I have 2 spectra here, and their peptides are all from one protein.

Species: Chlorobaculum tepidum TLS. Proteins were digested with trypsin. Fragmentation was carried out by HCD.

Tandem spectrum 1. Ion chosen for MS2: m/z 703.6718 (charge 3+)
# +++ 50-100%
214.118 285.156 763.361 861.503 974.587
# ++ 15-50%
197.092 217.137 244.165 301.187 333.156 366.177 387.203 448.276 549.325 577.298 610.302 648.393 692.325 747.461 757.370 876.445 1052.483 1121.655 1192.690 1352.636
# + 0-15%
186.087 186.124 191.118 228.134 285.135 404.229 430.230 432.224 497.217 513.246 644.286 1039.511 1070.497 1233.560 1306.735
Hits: {"LMDIHFPDTYLADFEGPK": "99%"}
Interpreted peaks: y2 +PK (244.165); y3 +G (301.187); y4 +E (430.230); y5 +F (577.298); y6 +D (692.325); y7 +A (763.361); y8 +L (876.445); y9 +Y (1039.511); y12 +PDT (1352.636); b5 (610.302); b6 +F (757.370); b9 +PDT (1070.497); b10 +Y (1233.560); b9-H2O (1052.483); a2 (217.137); int(DIH) (366.177); int(MDIH) (497.217); int(DIHF) (513.246)

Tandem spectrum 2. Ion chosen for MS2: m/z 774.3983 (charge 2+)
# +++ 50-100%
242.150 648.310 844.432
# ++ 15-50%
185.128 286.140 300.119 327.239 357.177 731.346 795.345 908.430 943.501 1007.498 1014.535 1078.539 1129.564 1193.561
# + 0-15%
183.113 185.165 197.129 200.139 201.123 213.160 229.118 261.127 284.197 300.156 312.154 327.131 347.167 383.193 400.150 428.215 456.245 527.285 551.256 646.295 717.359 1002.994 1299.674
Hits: {"LAGLDAVIM(+15.99)PGFGDR": "99%"}
Interpreted peaks: y3 +GDR (347.167); y5 +GF (551.256); y6 +P (648.310); y7 +M(+15.99) (795.345); y8 +I (908.430); y9 +V (1007.498); y10 +A (1078.539); y11 +D (1193.561); b2 +LA (185.128); b3 +G (242.150); y7-CH4SO (731.346); y8-CH4SO (844.432); y9-CH4SO (943.501); y10-CH4SO (1014.535); y11-CH4SO (1129.564); y13-CH4SO (1299.674); int(AVI) (284.197); int(GLD) (286.140); int(LDA) (300.156); int(AGLD) (357.177)

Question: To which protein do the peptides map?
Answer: Ribulose bisphosphate carboxylase-like protein (CT1772, Q8KBL4).

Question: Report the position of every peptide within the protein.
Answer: LMDIHFPDTYLADFEGPK (132-149), LAGLDAVIMPGFGDR (313-327).

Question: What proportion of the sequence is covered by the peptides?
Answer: Of the 435 residues in the protein, the peptides cover 33, or 8%.